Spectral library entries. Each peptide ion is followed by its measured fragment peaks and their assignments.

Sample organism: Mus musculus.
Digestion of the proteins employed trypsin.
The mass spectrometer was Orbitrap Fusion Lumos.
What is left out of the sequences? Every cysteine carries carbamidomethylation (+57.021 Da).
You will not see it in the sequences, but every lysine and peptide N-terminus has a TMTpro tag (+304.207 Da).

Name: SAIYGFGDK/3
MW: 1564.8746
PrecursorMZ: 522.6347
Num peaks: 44
101.071 1
103.055 2
110.072 2
119.050 3
120.081 100 Imm-F
136.076 71 Imm-Y
173.057 1 int GD
173.150 1
177.103 17 int GF-CO
193.098 2 int YG-CO
205.098 7 int GF
221.093 3 int YG
227.105 1
230.171 10
262.119 1 int GFG
305.216 8 whole tag
364.255 1 a1
376.254 2
384.734 2
388.291 4
392.248 14 b1
404.284 1
405.229 2 y5-H2O(2+)
420.246 1
435.290 8 a2
445.275 5 b2-H2O
450.322 1
451.322 22 y1
451.400 1
462.290 2
463.286 49 b2
533.331 1
548.375 15 a3
566.350 14 y2
575.376 2
576.370 58 b3
605.364 2 y3-H2O
622.372 1
623.371 37 y3
711.437 3 a4
739.432 12 b4
770.441 3 y4
796.456 20 b5
827.468 4 y5
Conf.: 99%

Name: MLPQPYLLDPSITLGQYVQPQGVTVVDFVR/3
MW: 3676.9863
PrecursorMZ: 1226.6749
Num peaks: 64
101.071 5 Imm-Q
115.087 5
136.077 5 Imm-Y
167.082 7 int PS-H2O
175.120 17 y1
185.093 11 int PS
186.088 7 int GQ
187.145 5 int IT-CO
215.140 6 int IT
226.120 14 int PQ
233.130 18 int PY-CO
261.124 13 int PY
274.188 4 y2
280.167 7 int PSI-H2O
282.110 6 int DPS-H2O
283.142 6 int PQG
298.178 4 int PSI
299.173 4 int LGQ
300.120 4 int DPS
349.152 5 int GQY
354.218 4
374.211 10 int PYL
381.215 16
382.212 10 int PQGV
387.730 8
399.225 8 int PSIT
400.223 4 int TLGQ
408.263 5 a1
421.258 32 y3
436.257 41 b1
465.250 4
496.241 4
503.790 4
517.788 9
521.349 6 a2
536.286 13 y4
549.341 76 b2
574.333 7
599.322 3 int PQPYL
602.320 20 int PYLLD
635.355 10 y5
663.427 4
712.399 4
734.426 5 y6
746.461 12 a4
773.456 4
774.453 100 b4
827.429 7
835.471 16 y7
991.561 13 y9
1006.575 6 a6
1034.572 18 b6
1119.634 6
1147.654 16 b7
1199.644 4 y11-NH3
1216.675 72 y11
1260.739 11 b8
1327.715 10 y12-NH3
1344.734 15 y12
1375.770 25 b9
1443.803 14 y13
1606.863 5 y14
1791.964 4
1792.933 3
Conf.: 99%

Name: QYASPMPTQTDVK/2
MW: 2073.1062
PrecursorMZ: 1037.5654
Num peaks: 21
230.171 57
305.216 39 whole tag
330.350 14
409.289 17
419.283 27
433.275 52 b1
451.326 45 y1
548.374 93
550.392 41 y2
596.336 44 b2
619.424 31
665.417 20 y3
667.378 38 b3
714.503 16
754.408 35 b4
760.516 29
879.468 19
982.491 29 b6
1019.682 28
1020.674 100
1092.618 19 y7
Conf.: 99%